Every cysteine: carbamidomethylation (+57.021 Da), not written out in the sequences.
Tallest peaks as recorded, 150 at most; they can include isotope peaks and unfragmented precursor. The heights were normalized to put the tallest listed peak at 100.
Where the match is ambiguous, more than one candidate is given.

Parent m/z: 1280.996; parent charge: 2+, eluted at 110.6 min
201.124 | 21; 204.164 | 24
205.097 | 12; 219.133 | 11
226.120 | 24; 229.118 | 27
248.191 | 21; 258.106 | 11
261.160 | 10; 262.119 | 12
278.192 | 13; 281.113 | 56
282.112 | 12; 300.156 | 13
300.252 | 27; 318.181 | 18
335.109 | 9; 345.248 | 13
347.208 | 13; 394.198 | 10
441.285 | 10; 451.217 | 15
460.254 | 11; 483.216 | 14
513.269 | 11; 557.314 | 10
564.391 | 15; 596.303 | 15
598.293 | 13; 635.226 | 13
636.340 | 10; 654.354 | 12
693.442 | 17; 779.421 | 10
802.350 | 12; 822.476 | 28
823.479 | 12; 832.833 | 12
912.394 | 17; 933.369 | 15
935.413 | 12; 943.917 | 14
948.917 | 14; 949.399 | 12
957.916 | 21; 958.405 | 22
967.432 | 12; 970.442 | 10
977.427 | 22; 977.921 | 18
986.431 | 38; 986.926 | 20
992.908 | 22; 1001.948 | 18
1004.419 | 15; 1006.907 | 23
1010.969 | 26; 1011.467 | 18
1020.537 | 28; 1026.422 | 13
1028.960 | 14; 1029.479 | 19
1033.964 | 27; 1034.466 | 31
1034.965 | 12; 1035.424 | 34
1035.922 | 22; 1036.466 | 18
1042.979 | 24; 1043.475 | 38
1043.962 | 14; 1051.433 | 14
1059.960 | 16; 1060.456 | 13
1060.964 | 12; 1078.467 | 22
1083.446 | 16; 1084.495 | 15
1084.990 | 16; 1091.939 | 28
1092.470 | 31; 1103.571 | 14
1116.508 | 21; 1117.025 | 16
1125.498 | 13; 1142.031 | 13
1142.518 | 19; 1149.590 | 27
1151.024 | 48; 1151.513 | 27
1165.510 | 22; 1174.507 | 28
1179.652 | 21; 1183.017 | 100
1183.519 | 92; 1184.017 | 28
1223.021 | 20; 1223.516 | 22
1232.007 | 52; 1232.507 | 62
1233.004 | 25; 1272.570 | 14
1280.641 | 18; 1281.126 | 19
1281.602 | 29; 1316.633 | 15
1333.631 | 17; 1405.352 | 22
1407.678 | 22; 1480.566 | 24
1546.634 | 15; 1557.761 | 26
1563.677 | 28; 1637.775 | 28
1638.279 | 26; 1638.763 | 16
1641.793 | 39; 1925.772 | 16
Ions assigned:
281.113: y2
394.198: y3
451.217: y4
598.293: y5
802.350: y7
229.118: b2
300.156: b3
564.391: b5
693.442: b6
822.476: b7
1020.537: b9-H3PO4
1149.590: b10-H3PO4
1546.634: b13-H3PO4
933.369: b16-H3PO4(2+)
1006.907: b17-H3PO4(2+)
1035.424: b18-H3PO4(2+)
1091.939: b19-H3PO4(2+)
201.124: a2
1232.007: precursor-H3PO4(2+)
262.119: internal GFG
318.181: internal FGL
823.479: b7+i
1035.922: b18-H3PO4(2+)+i
1232.507: precursor-H3PO4(2+)+i
1233.004: precursor-H3PO4(2+)+2i
Proposed peptide: VEAK[+4.0251]K[+4.0251]EES[+79.9663]EES[+79.9663]DDDM[+15.9949]GFGLFD
Probability: 99%
Close rivals: n/a
Bond coverage: 10 of 20; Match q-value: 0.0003; Protein match: Large ribosomal subunit protein P1 (RPLP1, P05386); Location: 94-114; Neutral mass: 2559.977 Da; Order taken from the database: V1-E2, S8-D14, M15-G16, F20-D21

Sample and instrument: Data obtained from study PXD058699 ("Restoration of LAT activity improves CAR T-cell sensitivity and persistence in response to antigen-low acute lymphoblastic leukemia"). Source species: Homo sapiens. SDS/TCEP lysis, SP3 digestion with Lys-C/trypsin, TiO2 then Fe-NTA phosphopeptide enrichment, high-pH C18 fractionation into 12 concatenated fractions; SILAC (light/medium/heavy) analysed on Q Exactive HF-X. Recorded for this sample: strain: Jurkat (CD22BBz CAR clone) co-incubated with NALM6; material: cells; time: 15 min co-incubation; extract: phosphopeptides (TiO2 and Fe-NTA enrichment); fraction: high pH fraction 5. Proteins were cut into peptides with trypsin. Mass spectrometer Q Exactive HF-X, fragmentation HCD.